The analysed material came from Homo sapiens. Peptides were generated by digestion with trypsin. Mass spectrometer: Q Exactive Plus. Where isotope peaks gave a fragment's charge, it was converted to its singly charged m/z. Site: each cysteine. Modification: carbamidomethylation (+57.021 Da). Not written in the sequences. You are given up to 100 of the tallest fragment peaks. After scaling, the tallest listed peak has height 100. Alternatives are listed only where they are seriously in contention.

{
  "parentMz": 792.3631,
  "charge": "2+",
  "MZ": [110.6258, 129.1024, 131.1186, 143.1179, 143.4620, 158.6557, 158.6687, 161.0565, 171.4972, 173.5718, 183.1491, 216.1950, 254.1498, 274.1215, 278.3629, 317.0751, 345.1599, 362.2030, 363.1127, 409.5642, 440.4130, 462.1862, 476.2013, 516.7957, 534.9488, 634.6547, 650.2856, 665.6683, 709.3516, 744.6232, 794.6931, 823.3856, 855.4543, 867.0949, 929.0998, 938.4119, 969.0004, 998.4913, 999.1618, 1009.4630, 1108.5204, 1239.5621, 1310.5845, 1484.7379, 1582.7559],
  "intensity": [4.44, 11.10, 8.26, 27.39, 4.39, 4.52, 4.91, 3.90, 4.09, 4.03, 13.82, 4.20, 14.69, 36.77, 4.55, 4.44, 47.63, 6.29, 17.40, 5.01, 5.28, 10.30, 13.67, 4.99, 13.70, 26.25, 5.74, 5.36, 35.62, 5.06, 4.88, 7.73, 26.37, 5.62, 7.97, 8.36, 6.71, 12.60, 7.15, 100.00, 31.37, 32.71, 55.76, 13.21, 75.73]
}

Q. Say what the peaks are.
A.
362.2030  y3
709.3516  y6
823.3856  y7
938.4119  y8
1009.4630  y9
1108.5204  y10
1239.5621  y11
1310.5845  y12
274.1215  b2
345.1599  b3
476.2013  b4
129.1024  y1-H2O
363.1127  internal-CAM
462.1862  internal-CAMV

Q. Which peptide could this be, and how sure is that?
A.
* LCAMVADNPSYNTK	99%